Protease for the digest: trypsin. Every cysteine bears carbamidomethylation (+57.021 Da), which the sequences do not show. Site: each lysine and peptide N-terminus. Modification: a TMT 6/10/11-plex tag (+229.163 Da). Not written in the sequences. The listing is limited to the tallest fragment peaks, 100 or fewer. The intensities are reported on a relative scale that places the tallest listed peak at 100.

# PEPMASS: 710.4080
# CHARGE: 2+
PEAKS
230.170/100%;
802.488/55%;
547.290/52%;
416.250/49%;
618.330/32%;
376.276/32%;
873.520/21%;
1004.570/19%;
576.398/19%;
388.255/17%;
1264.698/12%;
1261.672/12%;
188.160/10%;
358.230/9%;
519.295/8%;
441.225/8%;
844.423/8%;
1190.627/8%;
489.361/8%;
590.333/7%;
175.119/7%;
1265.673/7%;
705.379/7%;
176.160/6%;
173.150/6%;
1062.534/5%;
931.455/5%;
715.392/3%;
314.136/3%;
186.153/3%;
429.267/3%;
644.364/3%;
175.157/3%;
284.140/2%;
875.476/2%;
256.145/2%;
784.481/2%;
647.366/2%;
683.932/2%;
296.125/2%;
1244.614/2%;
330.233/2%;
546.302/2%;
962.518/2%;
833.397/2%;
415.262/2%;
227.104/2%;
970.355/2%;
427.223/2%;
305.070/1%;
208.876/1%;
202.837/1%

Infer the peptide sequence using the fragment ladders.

The precursor at m/z 710.4080, charge 2+, has a neutral mass of 1418.801 Da.

y series, C-terminal end first, starting from the mass of water plus a proton (19.018):
y1 376.276: +357.258 = K(+229.16)
y2 489.361: +113.085 = L/I
y3 576.398: +87.037 = S
y5 802.488: +226.090 = a gap consistent with E + P
y6 873.520: +71.032 = A
y7 1004.570: +131.050 = M
What remains between the final y ion and the whole peptide (MH+)? 415.24 = W with the terminal +229.16

b ladder as read from the N-terminus, with a proton (1.007) as the base:
b1 416.250: +415.243 = W with the terminal +229.16
b2 547.290: +131.040 = M
b3 618.330: +71.040 = A
b5 844.423: +226.093 = a gap consistent with E + P
b6 931.455: +87.032 = S
The gap from the last b ion to the whole peptide (MH+, less water) is 470.34, which corresponds to a gap consistent with K(+229.16) + L/I

Together the steps give WMA[226.093]SLK, with each open stretch written as its mass. Mass does not tell L from I, so L stands for either.

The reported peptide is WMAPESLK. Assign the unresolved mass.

Gap 226.093 -> PE (226.095)
Whole peptide: calculated 1418.800 Da, measured 1418.801.

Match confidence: almost certain, 99%
Peak labels:
- 376.276: y1 +K
- 489.361: y2 +L
- 576.398: y3 +S
- 802.488: y5 +PE
- 873.520: y6 +A
- 1004.570: y7 +M
- 416.250: b1 +W
- 547.290: b2 +M
- 618.330: b3 +A
- 844.423: b5 +PE
- 931.455: b6 +S
- 784.481: y5-H2O
- 388.255: a1
- 519.295: a2
- 590.333: a3
- 227.104: internal-PE
- 296.125: internal-PES-H2O
- 314.136: internal-PES
- 427.223: internal-PESL
- 230.170: whole tag